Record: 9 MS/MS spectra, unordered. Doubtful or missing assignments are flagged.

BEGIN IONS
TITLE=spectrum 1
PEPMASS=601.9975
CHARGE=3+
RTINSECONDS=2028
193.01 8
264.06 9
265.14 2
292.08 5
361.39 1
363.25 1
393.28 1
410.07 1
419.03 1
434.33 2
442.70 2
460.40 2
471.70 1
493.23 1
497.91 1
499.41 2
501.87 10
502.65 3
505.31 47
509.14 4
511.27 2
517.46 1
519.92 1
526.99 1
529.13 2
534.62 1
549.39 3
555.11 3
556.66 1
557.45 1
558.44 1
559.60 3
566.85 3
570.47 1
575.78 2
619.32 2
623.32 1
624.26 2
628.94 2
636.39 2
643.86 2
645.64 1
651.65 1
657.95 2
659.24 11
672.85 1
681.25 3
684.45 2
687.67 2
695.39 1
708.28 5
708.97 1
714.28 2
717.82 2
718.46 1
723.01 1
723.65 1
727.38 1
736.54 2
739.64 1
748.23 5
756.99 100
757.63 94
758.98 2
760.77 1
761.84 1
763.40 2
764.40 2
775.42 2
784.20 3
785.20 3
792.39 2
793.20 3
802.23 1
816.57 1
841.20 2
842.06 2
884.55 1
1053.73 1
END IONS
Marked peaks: {"a1": 193.01, "a2": 264.06, "b2": 292.08, "y9++": 501.87, "y14+++": 505.31, "y10++": 559.60, "y12++ or a6": 659.24, "y13++": 708.28, "y14++": 756.99, "y15++": 792.39}
Top hit: [Carbamidomethyl]-YAPVAKDLASRDVVSR, 85%
Modified residues: carbamidomethylation on the N-terminus | Formula: C78H130N24O25 | Theoretical neutral mass: 1802.9639 Da | From protein: Succinate dehydrogenase [ubiquinone] flavoprotein subunit, mitochondrial (Sdha, Q8K2B3)

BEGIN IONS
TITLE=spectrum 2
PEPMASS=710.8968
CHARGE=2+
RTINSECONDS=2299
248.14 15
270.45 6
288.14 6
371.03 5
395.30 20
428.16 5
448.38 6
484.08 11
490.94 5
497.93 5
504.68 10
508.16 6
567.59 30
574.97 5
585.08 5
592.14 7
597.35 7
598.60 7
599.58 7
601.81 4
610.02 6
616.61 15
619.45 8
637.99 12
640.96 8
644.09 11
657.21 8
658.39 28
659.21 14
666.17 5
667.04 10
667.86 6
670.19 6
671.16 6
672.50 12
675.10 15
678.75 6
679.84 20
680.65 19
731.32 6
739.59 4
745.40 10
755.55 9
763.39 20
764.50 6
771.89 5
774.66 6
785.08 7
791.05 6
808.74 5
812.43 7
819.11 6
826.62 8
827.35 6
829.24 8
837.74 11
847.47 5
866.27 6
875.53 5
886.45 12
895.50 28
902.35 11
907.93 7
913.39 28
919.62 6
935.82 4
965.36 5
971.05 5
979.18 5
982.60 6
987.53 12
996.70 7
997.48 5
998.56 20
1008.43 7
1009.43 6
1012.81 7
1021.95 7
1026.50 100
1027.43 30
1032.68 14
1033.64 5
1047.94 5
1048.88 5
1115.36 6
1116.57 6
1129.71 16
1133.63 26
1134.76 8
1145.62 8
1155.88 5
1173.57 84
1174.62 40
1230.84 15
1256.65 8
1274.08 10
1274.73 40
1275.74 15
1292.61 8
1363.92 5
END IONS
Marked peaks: {"y2": 248.14, "b2": 288.14, "b3-H2O": 371.03, "y3": 395.30, "y10++": 567.59, "b11++": 637.99, "b5": 658.39, "b5 isotope": 659.21, "y7-H2O": 745.40, "y7": 763.39, "y7 isotope": 764.50, "b8-H2O": 895.50, "b8": 913.39, "y8": 919.62, "a9": 998.56, "b9-H2O": 1008.43, "b9": 1026.50, "b9 isotope": 1027.43, "y9": 1032.68, "y9 isotope": 1033.64, "y10-NH3": 1116.57, "y10": 1133.63, "y10 isotope": 1134.76, "a10": 1145.62, "b10": 1173.57, "b10 isotope": 1174.62, "b11-H2O": 1256.65, "b11": 1274.73, "b11 isotope": 1275.74}
Top hit: [Carbamidomethyl]-TETIRPASIFTK, 60% or TE[Carbamidomethyl]TIRPASIFTK, 10%

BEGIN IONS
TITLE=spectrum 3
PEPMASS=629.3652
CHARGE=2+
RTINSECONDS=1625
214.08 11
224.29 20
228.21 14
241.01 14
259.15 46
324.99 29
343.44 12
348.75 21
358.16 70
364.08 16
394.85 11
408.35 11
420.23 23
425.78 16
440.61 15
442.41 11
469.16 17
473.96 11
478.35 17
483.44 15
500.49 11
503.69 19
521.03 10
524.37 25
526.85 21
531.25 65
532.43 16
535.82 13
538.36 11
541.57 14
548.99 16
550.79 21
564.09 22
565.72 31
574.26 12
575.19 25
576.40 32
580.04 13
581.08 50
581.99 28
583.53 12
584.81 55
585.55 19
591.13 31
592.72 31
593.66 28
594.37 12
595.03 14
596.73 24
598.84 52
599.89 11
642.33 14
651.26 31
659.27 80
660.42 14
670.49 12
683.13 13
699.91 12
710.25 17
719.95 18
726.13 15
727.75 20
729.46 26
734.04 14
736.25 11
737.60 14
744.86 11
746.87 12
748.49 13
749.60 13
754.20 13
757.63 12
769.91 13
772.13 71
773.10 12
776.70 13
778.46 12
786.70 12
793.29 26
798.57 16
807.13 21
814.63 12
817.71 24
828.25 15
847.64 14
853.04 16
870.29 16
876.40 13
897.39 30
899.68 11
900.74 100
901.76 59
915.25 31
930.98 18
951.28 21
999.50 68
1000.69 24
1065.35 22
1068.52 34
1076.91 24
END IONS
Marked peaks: {"b2-H2O": 241.01, "b2": 259.15, "b3": 358.16, "b4-NH3": 469.16, "y5": 531.25, "y5 isotope": 532.43, "y6": 659.27, "y6 isotope": 660.42, "y7": 772.13, "y7 isotope": 773.10, "b8-H2O": 897.39, "y8": 900.74, "y8 isotope": 901.76, "b8": 915.25, "y9": 999.50, "y9 isotope": 1000.69}
Top hit: [Carbamidomethyl]-SNVKIQSTPVK, 65%

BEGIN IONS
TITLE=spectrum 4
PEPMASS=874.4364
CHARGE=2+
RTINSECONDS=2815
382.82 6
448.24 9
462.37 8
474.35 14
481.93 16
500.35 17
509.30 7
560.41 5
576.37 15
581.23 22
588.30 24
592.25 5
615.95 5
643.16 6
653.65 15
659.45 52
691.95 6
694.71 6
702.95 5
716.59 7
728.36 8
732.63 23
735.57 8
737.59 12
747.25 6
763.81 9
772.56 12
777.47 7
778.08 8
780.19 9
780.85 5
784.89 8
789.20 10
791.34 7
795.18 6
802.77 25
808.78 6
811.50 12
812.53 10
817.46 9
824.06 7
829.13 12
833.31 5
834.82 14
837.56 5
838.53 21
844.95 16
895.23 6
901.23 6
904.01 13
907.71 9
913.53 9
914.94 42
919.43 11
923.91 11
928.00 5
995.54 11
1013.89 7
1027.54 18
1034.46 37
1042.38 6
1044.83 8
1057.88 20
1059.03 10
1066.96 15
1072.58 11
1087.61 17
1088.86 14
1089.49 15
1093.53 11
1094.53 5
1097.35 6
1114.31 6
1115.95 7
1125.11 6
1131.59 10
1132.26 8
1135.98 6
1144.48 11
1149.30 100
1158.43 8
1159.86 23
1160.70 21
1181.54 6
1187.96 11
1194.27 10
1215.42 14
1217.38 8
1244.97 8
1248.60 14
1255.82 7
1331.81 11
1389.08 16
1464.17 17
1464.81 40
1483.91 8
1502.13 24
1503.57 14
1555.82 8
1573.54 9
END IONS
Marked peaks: {"y4": 474.35, "b4": 500.35, "b5-H2O": 581.23, "y5": 588.30, "y6": 659.45, "y7": 772.56, "b7-H2O": 811.50, "y8": 919.43, "y9": 1034.46, "b9": 1089.49, "y10-H2O": 1131.59, "y10": 1149.30, "y11": 1248.60, "y13": 1464.81, "b14-H2O": 1555.82, "b14": 1573.54}
Top hit: [Carbamidomethyl]-LLDTVDDM[Oxidation]LANDIAR, 65%

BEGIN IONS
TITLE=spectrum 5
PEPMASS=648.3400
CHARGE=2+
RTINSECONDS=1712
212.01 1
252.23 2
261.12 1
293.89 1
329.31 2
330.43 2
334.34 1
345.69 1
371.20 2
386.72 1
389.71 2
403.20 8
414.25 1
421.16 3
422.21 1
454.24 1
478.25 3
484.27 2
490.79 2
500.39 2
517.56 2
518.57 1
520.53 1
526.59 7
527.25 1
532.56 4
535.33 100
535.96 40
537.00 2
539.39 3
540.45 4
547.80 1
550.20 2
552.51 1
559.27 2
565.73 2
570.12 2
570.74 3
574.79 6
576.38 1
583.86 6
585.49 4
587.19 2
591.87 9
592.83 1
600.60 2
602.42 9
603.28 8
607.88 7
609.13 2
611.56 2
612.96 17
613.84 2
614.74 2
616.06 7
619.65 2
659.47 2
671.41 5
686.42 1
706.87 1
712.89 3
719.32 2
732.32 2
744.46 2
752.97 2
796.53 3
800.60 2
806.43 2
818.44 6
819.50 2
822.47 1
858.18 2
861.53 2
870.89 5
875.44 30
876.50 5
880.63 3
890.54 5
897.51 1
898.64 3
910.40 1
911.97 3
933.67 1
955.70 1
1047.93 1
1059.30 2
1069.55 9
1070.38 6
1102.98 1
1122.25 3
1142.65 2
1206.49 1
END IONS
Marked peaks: {"b3-H2O": 403.20, "b3": 421.16, "b4": 478.25, "y4-H2O": 500.39, "b5": 535.33, "y10++": 591.87, "y7": 818.44, "y7 isotope": 819.50, "y8": 875.44, "y8 isotope": 876.50, "b8-NH3": 890.54, "y9": 1069.55, "y9 isotope": 1070.38}
Top hit: LIH[Carbamidomethyl]GGNEETLR, 65% or LIHGGNE[Carbamidomethyl]ETLR, 10%

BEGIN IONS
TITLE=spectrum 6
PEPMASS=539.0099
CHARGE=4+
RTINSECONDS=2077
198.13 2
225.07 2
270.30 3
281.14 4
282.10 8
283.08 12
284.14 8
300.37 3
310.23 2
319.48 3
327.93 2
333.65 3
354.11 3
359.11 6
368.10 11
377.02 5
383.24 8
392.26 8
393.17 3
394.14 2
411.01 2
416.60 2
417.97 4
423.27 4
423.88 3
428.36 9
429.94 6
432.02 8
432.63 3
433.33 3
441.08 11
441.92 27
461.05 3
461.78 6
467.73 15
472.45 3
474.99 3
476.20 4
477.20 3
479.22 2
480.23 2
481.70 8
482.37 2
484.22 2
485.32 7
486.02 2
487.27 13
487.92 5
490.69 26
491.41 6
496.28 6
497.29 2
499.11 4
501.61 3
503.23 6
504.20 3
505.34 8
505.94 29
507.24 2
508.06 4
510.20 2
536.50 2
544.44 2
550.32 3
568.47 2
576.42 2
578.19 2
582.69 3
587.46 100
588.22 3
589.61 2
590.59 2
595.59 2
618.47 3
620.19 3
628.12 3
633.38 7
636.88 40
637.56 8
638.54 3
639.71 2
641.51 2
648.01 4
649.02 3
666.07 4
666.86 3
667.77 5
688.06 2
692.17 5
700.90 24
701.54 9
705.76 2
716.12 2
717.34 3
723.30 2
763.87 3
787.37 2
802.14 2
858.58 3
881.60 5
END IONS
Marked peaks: {"b2": 270.30, "b4++": 283.08, "b7++": 441.08, "b8-H3PO4++": 441.92, "y13+++": 467.73, "b9-H3PO4++": 485.32, "y9++": 487.27, "b8++ or y14-H2O+++": 490.69, "y11++": 587.46, "y12++": 636.88, "y13++": 700.90, "y7": 787.37}
Top hit: RIS[Phospho]QTSQVSIDAAHGYSPR, 95%
Modified residues: phosphorylation on S3 | Formula: C87H142N29O33P | Theoretical neutral mass: 2152.0062 Da | From protein: Ryanodine receptor 2 (Ryr2, E9Q401)

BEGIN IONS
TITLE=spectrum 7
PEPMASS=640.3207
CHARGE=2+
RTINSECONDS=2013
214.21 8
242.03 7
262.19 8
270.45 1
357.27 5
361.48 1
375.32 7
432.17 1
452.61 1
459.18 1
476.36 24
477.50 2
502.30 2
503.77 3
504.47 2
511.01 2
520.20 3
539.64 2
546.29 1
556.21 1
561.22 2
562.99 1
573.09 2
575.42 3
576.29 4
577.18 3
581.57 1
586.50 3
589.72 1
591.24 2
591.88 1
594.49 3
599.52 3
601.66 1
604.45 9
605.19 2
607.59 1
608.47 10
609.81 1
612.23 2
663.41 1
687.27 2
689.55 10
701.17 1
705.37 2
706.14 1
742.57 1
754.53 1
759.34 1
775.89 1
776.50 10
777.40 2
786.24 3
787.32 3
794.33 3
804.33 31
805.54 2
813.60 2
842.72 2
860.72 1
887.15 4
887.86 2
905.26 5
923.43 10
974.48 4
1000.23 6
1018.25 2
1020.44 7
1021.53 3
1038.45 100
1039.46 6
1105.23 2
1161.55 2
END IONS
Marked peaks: {"a2": 214.21, "b2": 242.03, "y2": 262.19, "y3": 375.32, "y4": 476.36, "y4 isotope": 477.50, "y5": 575.42, "b5": 591.24, "b6-H2O": 687.27, "y6": 689.55, "y7": 776.50, "y7 isotope": 777.40, "b7": 804.33, "y8": 923.43, "y9-H2O": 1020.44, "y9": 1038.45, "y9 isotope": 1039.46}
Top hit: [Carbamidomethyl]-AIDM[Oxidation]SNVTLSR, 65%

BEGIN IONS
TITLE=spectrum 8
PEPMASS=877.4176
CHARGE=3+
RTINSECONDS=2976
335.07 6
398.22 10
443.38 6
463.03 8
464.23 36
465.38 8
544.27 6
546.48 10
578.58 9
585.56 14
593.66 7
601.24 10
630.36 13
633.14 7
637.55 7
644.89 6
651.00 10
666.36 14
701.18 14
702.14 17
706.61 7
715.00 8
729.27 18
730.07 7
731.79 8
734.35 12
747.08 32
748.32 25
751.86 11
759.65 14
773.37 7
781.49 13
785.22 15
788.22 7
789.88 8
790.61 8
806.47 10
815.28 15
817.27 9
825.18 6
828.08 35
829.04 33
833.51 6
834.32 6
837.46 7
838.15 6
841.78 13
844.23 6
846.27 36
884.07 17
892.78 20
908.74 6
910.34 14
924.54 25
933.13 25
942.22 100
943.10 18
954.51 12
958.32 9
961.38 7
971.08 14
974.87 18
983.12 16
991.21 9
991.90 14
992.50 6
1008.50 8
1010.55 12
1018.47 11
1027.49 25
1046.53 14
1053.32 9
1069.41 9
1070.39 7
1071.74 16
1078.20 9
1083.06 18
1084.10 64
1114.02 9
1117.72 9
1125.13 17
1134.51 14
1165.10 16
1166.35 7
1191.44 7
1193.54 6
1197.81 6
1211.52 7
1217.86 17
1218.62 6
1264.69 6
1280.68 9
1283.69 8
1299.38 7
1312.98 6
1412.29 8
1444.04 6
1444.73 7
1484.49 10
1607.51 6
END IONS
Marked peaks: {"y8++": 463.03, "y4": 464.23, "y4 isotope": 465.38, "b5-H2O": 630.36, "y11++": 651.00, "b6-H2O": 729.27, "b6-H2O isotope": 730.07, "b6": 747.08, "y7": 837.46, "b7": 846.27, "y15-H2O++": 884.07, "y8": 924.54, "y16++": 942.22, "b16++": 971.08, "y17-H2O++": 983.12, "y17++": 991.90, "b17-H2O++": 1018.47, "b17++": 1027.49, "y9": 1071.74, "b18++": 1084.10, "b19++": 1134.51, "b12": 1444.73}
Top hit: EEQNFVVQNEINN[Deamidated]M[Oxidation]SFLITDTK, 70% or EEQNFVVQN[Deamidated]EINNM[Oxidation]SFLITDTK, 15% or EEQNFVVQNEIN[Deamidated]NM[Oxidation]SFLITDTK, 10%
From protein: Ryanodine receptor 2 (Ryr2, E9Q401)

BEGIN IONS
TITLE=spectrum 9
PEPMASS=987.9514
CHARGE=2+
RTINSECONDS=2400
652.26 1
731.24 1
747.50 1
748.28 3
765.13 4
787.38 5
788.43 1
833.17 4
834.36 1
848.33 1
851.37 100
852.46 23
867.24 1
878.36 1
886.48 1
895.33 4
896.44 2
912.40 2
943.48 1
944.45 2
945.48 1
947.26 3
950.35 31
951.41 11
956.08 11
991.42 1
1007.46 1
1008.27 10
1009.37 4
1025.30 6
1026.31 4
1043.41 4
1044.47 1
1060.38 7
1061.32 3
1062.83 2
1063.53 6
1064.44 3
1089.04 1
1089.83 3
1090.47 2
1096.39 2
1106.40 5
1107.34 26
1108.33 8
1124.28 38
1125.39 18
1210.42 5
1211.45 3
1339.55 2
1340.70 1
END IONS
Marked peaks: {"b6-NH3": 748.28, "b6": 765.13, "y7-H2O": 833.17, "y7-H2O isotope": 834.36, "y7": 851.37, "y7 isotope": 852.46, "b7-NH3": 895.33, "b7-NH3 isotope": 896.44, "y8": 950.35, "y8 isotope": 951.41, "b8-NH3": 1008.27, "b8-NH3 isotope": 1009.37, "b8": 1025.30, "b8 isotope": 1026.31, "y9": 1063.53, "y9 isotope": 1064.44, "b9-H2O": 1106.40, "b9-NH3": 1107.34, "b9-NH3 isotope": 1108.33, "b9": 1124.28, "b9 isotope": 1125.39, "y10": 1210.42, "y10 isotope": 1211.45}
Top hit: LM[Dioxidation]MNNEFIVPM[Oxidation]TEETK, 20% or LMM[Dioxidation]NNEFIVPM[Oxidation]TEETK, 15%

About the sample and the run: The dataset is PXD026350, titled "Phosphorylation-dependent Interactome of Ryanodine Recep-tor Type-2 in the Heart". The sample comes from Mus musculus. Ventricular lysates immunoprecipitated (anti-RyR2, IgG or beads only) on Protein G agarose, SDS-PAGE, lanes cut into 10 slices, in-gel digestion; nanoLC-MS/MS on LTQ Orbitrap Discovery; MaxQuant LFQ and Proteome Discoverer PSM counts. Experimental condition: material: heart ventricle lysate. Proteolysis was carried out with trypsin. Measured on LTQ Orbitrap Discovery (CID). Fragment m/z values are accurate only to about 0.5.